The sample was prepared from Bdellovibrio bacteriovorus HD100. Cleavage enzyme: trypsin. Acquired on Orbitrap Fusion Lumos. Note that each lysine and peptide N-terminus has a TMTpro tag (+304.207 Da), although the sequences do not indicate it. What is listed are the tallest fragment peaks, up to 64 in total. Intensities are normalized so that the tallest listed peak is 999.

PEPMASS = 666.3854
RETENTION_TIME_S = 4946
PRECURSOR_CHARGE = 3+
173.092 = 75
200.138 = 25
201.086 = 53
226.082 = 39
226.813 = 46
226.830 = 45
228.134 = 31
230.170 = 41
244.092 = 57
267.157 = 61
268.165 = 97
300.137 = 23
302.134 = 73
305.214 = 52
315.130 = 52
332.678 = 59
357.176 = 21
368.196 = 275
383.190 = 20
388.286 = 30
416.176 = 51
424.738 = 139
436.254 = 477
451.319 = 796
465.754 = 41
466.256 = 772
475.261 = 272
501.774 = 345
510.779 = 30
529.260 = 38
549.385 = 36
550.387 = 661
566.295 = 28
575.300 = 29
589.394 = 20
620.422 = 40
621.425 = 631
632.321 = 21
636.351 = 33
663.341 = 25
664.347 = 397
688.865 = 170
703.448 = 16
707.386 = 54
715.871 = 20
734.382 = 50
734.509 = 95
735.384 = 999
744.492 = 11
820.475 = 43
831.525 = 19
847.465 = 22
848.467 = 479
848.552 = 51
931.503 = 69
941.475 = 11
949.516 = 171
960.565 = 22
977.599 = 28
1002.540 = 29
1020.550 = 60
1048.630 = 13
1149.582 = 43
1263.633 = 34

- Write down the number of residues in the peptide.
  Number of residues: 13.

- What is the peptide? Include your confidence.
  MPMAITAENLAVK (near certain)

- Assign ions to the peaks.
  735.384 b4, 451.319 y1, 550.387 y2, 621.425 y3, 848.467 b5, 436.254 b1, 664.347 b3, 949.516 b6, 734.509 y4, 173.092 internal TA, 302.134 internal TAE, 931.503 b6-H2O, 1020.550 b7, 244.092 internal EN, 707.386 a4, 201.086 internal AE, 305.214 whole tag, 315.130 internal AEN, 848.552 y5, 416.176 internal TAEN, 820.475 a5, 226.082 internal EN-H2O, 1263.633 b9, 636.351 a3, 228.134 internal NL, 1002.540 b7-H2O, 977.599 y6, 200.138 internal NL-CO, 300.137 internal PMA, 960.565 y6-NH3, 357.176 internal ENL, 831.525 y5-NH3, 1048.630 y7

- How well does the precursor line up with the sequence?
  Calculated m/z 666.3855 implies an error of -0.1 ppm.

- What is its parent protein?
  AtoB protein (atoB, Q6MQQ6), residues 156 to 168.

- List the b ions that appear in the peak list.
  b1, b3, b4, b5, b6, b7 and b9.